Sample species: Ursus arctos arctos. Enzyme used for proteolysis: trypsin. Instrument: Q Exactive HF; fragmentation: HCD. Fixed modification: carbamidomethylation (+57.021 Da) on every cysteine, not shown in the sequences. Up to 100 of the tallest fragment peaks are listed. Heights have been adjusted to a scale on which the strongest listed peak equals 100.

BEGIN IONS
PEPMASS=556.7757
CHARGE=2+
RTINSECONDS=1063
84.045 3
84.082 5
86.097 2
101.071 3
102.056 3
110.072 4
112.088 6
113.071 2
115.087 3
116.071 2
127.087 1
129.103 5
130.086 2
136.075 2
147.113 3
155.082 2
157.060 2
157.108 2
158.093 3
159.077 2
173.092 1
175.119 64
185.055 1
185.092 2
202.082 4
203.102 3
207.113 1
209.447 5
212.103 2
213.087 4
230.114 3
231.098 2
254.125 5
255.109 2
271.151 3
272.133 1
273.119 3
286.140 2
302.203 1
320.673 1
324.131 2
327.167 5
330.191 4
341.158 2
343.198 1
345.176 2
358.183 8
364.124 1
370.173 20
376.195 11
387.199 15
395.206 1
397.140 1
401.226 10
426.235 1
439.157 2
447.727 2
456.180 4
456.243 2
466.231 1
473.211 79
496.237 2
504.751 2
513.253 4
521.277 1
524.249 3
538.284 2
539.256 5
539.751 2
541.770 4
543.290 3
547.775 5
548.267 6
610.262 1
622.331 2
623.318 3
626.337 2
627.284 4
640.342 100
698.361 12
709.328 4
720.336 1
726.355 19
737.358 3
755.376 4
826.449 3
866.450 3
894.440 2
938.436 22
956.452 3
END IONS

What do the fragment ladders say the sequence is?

Precursor m/z 556.7757 at 2+ works out to 1111.537 Da neutral mass.

y series (read from the C-terminus; start 19.018, water plus a proton):
y1 175.119: +156.101 = R
y3 387.199: +212.080 = tentatively D + P, order unknown
y? 543.290: +156.091 = tentatively R, or G + V, order unknown
y? 640.342: +97.052 = P
y? 755.376: +115.034 = D
Spacing between the final y ion and MH+: 357.17 = an unresolved gap

b ions, from the N-terminus, starting at a proton (1.007):
b2 202.082: +201.075 = tentatively N + S, order unknown
b3 358.183: +156.101 = R
b4 473.211: +115.028 = D
b6 627.284: +154.073 = tentatively G + P, order unknown
b7 726.355: +99.071 = V
b9 938.436: +212.081 = tentatively D + P, order unknown
Interval from the last b ion to the full peptide (MH+ less H2O): 156.10 = R

Joining the ladders at b 627.284 and y 543.290: 57.02 = G

Together the steps give [201.075 Da]RDPGV[212.081 Da]R, with each open stretch written as its mass.

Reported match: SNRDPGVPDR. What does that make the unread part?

- SN: calculated 201.075, observed 201.075
- PD: calculated 212.080, observed 212.081
The whole peptide comes to 1111.537 Da, against 1111.537 measured.

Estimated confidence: 99%
Matched peaks: {"112.088": "imm. R-NH3", "127.087": "internal PG-CO", "155.082": "internal PG", "157.108": "y(1)-H2O+", "158.093": "y(1)-NH3+", "175.119": "y(1)+", "185.055": "b(2)-NH3+", "185.092": "internal DP-CO", "202.082": "b(2)+", "213.087": "internal DP", "271.151": "internal NR", "272.133": "y(2)-H2O+", "273.119": "y(2)-NH3+", "320.673": "y(6)++", "330.191": "a(3)+", "341.158": "b(3)-NH3+", "358.183": "b(3)+", "370.173": "y(3)-NH3+", "387.199": "y(3)+", "447.727": "y(8)-NH3++", "456.180": "b(4)-NH3+", "456.243": "y(8)++", "466.231": "internal PGVPD", "473.211": "b(4)+", "504.751": "y(9)-NH3++", "543.290": "y(5)+", "547.775": "parent-H2O++", "548.267": "parent-NH3++", "610.262": "b(6)-NH3+", "622.331": "y(6)-H2O+", "623.318": "y(6)-NH3+", "627.284": "b(6)+", "640.342": "y(6)+", "698.361": "a(7)+", "709.328": "b(7)-NH3+", "726.355": "b(7)+", "737.358": "y(7)-H2O+", "755.376": "y(7)+", "894.440": "y(8)-NH3+", "938.436": "b(9)+"}